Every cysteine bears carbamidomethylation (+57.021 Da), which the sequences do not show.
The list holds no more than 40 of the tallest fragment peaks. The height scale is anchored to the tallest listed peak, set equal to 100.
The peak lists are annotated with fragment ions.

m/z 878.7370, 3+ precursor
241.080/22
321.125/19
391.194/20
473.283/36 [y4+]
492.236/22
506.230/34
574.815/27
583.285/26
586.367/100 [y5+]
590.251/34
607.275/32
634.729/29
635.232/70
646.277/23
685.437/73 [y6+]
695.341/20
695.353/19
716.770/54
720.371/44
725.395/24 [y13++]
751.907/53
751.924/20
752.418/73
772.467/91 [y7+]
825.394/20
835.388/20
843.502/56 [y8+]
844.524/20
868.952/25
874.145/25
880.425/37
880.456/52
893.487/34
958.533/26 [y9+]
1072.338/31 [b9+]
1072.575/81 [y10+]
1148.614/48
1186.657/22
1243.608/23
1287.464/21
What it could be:
1) YNCSDDMADLTYLNDASVLANLR (90%)
Modifications: only the fixed ones
Precursor error: +5.8 ppm
Intensity explained: 34%
Cleavages seen: 9 of 22

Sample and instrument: Source organism: Adineta vaga. Experimental condition: material: whole animal soluble protein extract. For digestion, trypsin was used. For these measurements the instrument was timsTOF Pro.